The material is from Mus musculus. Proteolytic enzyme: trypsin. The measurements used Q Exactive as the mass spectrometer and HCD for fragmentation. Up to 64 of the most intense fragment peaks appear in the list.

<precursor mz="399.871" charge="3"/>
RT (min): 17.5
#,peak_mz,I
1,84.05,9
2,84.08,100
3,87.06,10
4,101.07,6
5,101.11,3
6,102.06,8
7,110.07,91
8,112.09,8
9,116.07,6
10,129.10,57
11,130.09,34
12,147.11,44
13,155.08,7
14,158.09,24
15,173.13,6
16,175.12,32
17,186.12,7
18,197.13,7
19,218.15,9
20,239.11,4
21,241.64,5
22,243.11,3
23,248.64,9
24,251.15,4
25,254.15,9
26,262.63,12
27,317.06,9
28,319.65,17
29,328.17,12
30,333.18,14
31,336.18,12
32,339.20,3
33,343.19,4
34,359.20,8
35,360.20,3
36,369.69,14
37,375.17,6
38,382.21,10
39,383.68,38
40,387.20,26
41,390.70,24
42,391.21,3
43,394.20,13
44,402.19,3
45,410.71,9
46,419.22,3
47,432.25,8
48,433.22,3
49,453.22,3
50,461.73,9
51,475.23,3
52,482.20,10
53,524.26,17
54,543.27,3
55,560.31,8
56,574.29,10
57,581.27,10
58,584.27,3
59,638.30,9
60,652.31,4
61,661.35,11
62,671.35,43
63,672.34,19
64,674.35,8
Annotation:
84.05 immonium E-H2O
84.08 immonium K-NH3
87.06 immonium N
101.07 immonium Q
101.11 immonium K
102.06 immonium E
110.07 immonium H
112.09 immonium R-NH3
129.10 y1-H2O
130.09 y1-NH3
147.11 y1
243.11 int NQ
262.63 b4 2+
319.65 b5 2+
333.18 y3
359.20 a3
375.17 b6-NH3 2+
383.68 b6 2+
387.20 b3
394.20 precursor-NH3 3+
432.25 y4
433.22 b7 2+
453.22 b8-NH3 2+
461.73 b8 2+
482.20 int TEHN
524.26 b4
543.27 y5-NH3
560.31 y5
638.30 b5
674.35 y6
What it could be:
1. RTEHNQVGEK - 0.99
Modifications: none
Formula: C48H80N18O18
Calculated monoisotopic mass: 1196.5898 Da
Bonds covered: 7 of 9
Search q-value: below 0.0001
Protein's organism: Mus musculus
Precursor neutral mass: 1196.591 Da
Stretches of unproven order: R1-E3